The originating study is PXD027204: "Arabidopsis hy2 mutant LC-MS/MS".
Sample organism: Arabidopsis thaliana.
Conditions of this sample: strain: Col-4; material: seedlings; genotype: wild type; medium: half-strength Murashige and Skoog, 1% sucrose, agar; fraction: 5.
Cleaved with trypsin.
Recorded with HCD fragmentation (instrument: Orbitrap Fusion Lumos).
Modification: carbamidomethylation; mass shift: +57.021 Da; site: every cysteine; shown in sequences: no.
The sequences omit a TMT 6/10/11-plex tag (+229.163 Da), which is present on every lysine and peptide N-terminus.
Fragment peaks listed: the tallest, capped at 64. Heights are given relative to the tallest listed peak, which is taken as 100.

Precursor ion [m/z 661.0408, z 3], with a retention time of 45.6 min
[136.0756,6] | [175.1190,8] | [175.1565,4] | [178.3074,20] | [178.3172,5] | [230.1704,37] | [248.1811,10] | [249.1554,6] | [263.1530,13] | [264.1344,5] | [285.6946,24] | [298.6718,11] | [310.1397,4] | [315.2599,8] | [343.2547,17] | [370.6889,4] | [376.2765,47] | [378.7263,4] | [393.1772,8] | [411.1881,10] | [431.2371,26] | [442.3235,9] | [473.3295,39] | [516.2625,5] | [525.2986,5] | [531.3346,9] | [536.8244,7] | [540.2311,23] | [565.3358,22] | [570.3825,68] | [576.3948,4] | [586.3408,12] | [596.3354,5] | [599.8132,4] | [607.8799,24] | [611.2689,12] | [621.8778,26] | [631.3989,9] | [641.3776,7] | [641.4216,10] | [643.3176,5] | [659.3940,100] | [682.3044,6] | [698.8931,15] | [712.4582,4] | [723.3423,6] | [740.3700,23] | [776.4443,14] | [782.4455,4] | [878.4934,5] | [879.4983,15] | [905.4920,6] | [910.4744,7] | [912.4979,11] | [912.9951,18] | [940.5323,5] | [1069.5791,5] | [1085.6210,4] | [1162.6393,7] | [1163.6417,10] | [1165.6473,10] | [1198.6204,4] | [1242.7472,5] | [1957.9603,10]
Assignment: LTSQPPSEEAAAPPK (99%)
PTMs: only the fixed ones | Molecular formula: C82[13C]8H147N19[15N]2O28 | Calculated mass: 1980.0934 Da | Precursor mass error: +3.6 ppm | Explained intensity: 50% | Bonds covered: 11 of 14 | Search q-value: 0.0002 | Measured neutral mass: 1980.101 Da | Order not fixed by the main ion series: T2-S3, P5-S7
Fragment assignments:
y(1)	376.2765
y(2)	473.3295
y(3)	570.3825
y(3)++	285.6946
y(4)	641.4216
y(5)	712.4582
b(1)	343.2547
b(3)	531.3346
b(4)	659.3940
b(7)	940.5323
b(8)	1069.5791
b(9)	1198.6204
b(4)-H2O	641.3776
a(1)	315.2599
a(4)	631.3989
int(PPSE)	411.1881
int(PPSEE)	540.2311
int(PPSEEA)	611.2689
tag ion	230.1704